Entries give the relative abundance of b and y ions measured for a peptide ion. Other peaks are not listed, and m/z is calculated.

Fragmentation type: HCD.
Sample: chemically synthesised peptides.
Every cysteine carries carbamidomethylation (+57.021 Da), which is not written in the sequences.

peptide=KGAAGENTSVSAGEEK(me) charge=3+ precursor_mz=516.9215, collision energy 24
#1 [634.304, 1.00] y6
#2 [476.235, 0.39] y4
#3 [733.373, 0.34] y7
#4 [547.272, 0.25] y5
#5 [816.385, 0.24] b9
#6 [729.353, 0.14] b8
#7 [820.405, 0.13] y8
#8 [317.656, 0.12] y6 2+
#9 [915.453, 0.11] b10
#10 [628.305, 0.10] b7
#11 [365.180, 0.08] b8 2+
#12 [501.746, 0.08] b11 2+
#13 [367.190, 0.06] y7 2+
#14 [408.696, 0.05] b9 2+
#15 [290.171, 0.04] y2
#16 [514.262, 0.04] b6
#17 [458.230, 0.03] b10 2+
#18 [274.140, 0.02] y5 2+
#19 [410.706, 0.02] y8 2+
#20 [419.214, 0.02] y3
#21 [461.230, 0.02] y9 2+
#22 [537.265, 0.02] b12 2+

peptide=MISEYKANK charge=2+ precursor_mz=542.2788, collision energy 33
#1 [839.426, 1.00] y7
#2 [623.351, 0.20] y5
#3 [245.132, 0.17] b2
#4 [952.510, 0.14] y8
#5 [420.217, 0.13] y7 2+
#6 [460.288, 0.11] y4
#7 [332.193, 0.10] y3
#8 [147.113, 0.08] y1
#9 [752.394, 0.08] y6
#10 [476.759, 0.06] y8 2+
#11 [261.156, 0.04] y2
#12 [823.402, 0.04] b7
#13 [461.206, 0.01] b4
#14 [937.445, 0.01] b8

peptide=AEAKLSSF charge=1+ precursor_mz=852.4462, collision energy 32
#1 [513.303, 1.00] b5
#2 [201.087, 0.37] b2
#3 [600.335, 0.33] b6
#4 [272.124, 0.28] b3
#5 [400.219, 0.27] b4
#6 [581.329, 0.24] y5
#7 [652.366, 0.19] y6
#8 [687.367, 0.13] b7
#9 [253.118, 0.05] y2

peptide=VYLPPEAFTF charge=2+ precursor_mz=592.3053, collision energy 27
#1 [263.139, 1.00] b2
#2 [808.388, 0.87] y7
#3 [166.086, 0.75] y1
#4 [267.134, 0.68] y2
#5 [917.477, 0.41] b8
#6 [770.408, 0.37] b7
#7 [376.223, 0.15] b3
#8 [711.335, 0.13] y6
#9 [921.472, 0.11] y8
#10 [1018.524, 0.10] b9
#11 [414.202, 0.06] y3
#12 [699.371, 0.06] b6

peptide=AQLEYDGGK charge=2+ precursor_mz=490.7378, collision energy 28
#1 [781.373, 1.00] y7
#2 [200.103, 0.59] b2
#3 [668.289, 0.32] y6
#4 [539.246, 0.18] y5
#5 [261.156, 0.13] y3
#6 [376.183, 0.07] y4
#7 [313.187, 0.06] b3
#8 [391.190, 0.02] y7 2+
#9 [455.219, 0.02] y8 2+
#10 [147.113, 0.01] y1
#11 [204.134, 0.01] y2
#12 [442.230, 0.01] b4

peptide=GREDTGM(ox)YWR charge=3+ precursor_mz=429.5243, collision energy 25
#1 [524.262, 1.00] y3
#2 [616.269, 0.67] b6
#3 [361.198, 0.37] y2
#4 [458.199, 0.22] b4
#5 [671.297, 0.18] y4
#6 [336.152, 0.16] y4 2+
#7 [763.304, 0.14] b7
#8 [175.119, 0.13] y1
#9 [559.247, 0.11] b5
#10 [728.318, 0.10] y5
#11 [262.634, 0.09] y3 2+
#12 [382.156, 0.09] b7 2+
#13 [308.638, 0.06] b6 2+
#14 [280.127, 0.04] b5 2+
#15 [364.663, 0.04] y5 2+
#16 [214.130, 0.02] b2
#17 [415.187, 0.01] y6 2+

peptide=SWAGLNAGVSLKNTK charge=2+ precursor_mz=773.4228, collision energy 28
#1 [1031.584, 1.00] y10
#2 [274.119, 0.88] b2
#3 [636.867, 0.88] y13 2+
#4 [846.504, 0.62] y8
#5 [601.349, 0.50] y12 2+
#6 [690.414, 0.50] y6
#7 [917.541, 0.50] y9
#8 [1272.727, 0.50] y13
#9 [402.177, 0.38] b4
#10 [1201.690, 0.38] y12
#11 [345.156, 0.25] b3
#12 [362.203, 0.25] y3
#13 [490.298, 0.25] y4
#14 [515.261, 0.25] b5
#15 [700.370, 0.25] b14 2+
#16 [147.113, 0.12] y1
#17 [516.296, 0.12] y10 2+

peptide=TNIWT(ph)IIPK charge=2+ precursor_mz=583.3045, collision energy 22
#1 [216.098, 1.00] b2
#2 [244.166, 0.85] y2
#3 [837.427, 0.84] y6
#4 [950.511, 0.67] y7
#5 [329.182, 0.38] b3
#6 [922.443, 0.30] b7
#7 [357.250, 0.22] y3
#8 [651.348, 0.18] y5
#9 [475.759, 0.13] y7 2+
#10 [809.359, 0.12] b6
#11 [470.334, 0.08] y4
#12 [515.261, 0.08] b4
#13 [147.113, 0.05] y1
#14 [532.781, 0.05] y8 2+

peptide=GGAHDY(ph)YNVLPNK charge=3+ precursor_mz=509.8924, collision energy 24
#1 [358.208, 1.00] y3
#2 [471.293, 0.58] y4
#3 [958.309, 0.37] b8
#4 [479.658, 0.26] b8 2+
#5 [570.361, 0.24] y5
#6 [529.192, 0.23] b9 2+
#7 [1057.377, 0.21] b9
#8 [844.266, 0.18] b7
#9 [681.203, 0.16] b6
#10 [684.404, 0.13] y6
#11 [147.113, 0.06] y1
#12 [261.156, 0.06] y2
#13 [236.150, 0.03] y4 2+
#14 [422.637, 0.03] b7 2+
#15 [341.105, 0.02] b6 2+
#16 [342.706, 0.02] y6 2+
#17 [438.173, 0.02] b5
#18 [285.684, 0.01] y5 2+

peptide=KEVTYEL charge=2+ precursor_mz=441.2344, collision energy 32
#1 [132.102, 1.00] y1
#2 [621.324, 0.43] b5
#3 [458.261, 0.27] b4
#4 [750.367, 0.23] b6
#5 [357.213, 0.20] b3
#6 [258.145, 0.17] b2